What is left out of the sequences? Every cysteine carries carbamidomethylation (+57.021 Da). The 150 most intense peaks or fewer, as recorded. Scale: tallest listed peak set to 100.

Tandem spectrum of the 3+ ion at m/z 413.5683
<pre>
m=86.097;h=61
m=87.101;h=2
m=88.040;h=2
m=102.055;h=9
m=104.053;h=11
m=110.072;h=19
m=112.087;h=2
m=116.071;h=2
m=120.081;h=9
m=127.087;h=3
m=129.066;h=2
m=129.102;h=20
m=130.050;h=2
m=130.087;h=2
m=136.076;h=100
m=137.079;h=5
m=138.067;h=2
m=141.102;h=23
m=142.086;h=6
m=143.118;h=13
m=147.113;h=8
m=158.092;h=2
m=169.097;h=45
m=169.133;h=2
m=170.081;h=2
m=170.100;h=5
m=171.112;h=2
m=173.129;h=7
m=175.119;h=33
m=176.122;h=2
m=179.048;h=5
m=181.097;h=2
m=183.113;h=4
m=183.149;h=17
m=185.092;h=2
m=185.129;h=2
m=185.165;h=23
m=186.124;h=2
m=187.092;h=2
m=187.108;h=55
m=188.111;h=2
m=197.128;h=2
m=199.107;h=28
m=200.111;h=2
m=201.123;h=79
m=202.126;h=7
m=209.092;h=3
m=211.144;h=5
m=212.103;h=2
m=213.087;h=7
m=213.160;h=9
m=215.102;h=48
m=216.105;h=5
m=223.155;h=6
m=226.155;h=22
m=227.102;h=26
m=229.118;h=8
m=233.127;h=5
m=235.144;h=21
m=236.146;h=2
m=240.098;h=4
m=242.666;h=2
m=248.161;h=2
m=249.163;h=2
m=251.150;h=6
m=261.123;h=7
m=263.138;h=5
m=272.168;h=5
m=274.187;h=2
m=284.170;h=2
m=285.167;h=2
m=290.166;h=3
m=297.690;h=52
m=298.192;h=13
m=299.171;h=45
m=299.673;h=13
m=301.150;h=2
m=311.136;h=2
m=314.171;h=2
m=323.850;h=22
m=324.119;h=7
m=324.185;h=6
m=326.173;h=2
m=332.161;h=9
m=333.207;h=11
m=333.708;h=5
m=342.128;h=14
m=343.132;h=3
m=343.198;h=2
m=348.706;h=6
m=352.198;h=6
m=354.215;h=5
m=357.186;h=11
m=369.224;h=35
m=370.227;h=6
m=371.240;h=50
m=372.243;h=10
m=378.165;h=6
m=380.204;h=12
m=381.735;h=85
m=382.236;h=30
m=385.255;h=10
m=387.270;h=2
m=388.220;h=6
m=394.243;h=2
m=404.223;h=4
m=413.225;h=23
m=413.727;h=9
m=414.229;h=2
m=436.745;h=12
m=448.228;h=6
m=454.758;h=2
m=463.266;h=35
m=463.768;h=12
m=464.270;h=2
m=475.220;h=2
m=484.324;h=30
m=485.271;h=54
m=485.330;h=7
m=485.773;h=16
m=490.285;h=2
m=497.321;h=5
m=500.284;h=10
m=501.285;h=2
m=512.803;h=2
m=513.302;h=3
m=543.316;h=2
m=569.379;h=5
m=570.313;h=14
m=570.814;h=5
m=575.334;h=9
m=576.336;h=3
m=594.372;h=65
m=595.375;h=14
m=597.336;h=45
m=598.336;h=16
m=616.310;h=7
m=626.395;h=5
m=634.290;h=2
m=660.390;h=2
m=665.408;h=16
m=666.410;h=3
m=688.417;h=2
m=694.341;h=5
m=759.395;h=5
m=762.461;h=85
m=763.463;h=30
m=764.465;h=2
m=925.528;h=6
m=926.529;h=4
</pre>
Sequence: VDVYPAPKPPR
Conf.: 99%
Calculated monoisotopic mass: 1237.6819 Da
Explained intensity: 50%
Bond coverage: 10 of 10
Protein match: Phenylalanine--tRNA ligase beta subunit (pheT, Q1D6D9)
Residues: 406-416
Stretches of unproven order: none
Matched peaks:
ion	m/z
y1	175.12
y2	272.17
y3	369.22
y4	497.32
y4^2	249.16
y5	594.37
y5^2	297.69
y6	665.41
y6^2	333.21
y7	762.46
y7^2	381.74
y8	925.53
y8^2	463.27
y9^2	512.80
y10^2	570.31
b2	215.10
b3	314.17
y1-NH3	158.09
y3-NH3	352.20
a2	187.11
int(PA-CO)	141.10
int(PA)	169.10
int(PK)	226.16
int(YP-CO)	233.13
int(VY-CO)	235.14
int(YP)	261.12
int(VY)	263.14
int(YPA)	332.16
int(DVY)	378.17
int(PAPK)	394.24
int(DVYP)	475.22
immonium D	88.04
immonium R-NH3	112.09
immonium Y	136.08
immonium Y M+1	137.08
int(PA) M+1	170.10
y1 M+1	176.12
a2 M+1	188.11
b2 M+1	216.11
int(VY-CO) M+1	236.15
y5^2 M+1	298.19
y6^2 M+1	333.71
y3 M+1	370.23
y7^2 M+1	382.24
y8^2 M+1	463.77
y8^2 M+2	464.27
y9^2 M+1	513.30
y10^2 M+1	570.81
y5 M+1	595.38
y6 M+1	666.41
y7 M+1	763.46
y7 M+2	764.47
y8 M+1	926.53

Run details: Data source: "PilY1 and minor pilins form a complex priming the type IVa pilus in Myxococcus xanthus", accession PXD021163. The sample derives from Myxococcus xanthus DK 1622. The study asks how PilY1 and four minor pilins contribute to type IVa pilus extension in Myxococcus xanthus. Label-free proteomics was used on whole-cell extracts of cells grown on CTT agar and on pull-downs of tagged PilY1.3 or PilW3 against tagged GFP controls, to find interaction partners within the pilus machine. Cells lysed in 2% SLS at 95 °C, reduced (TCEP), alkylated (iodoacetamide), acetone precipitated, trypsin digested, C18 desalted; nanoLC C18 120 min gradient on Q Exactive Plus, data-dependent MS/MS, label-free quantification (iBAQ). Experimental condition: strain: DK1622 derivative. Digest: trypsin.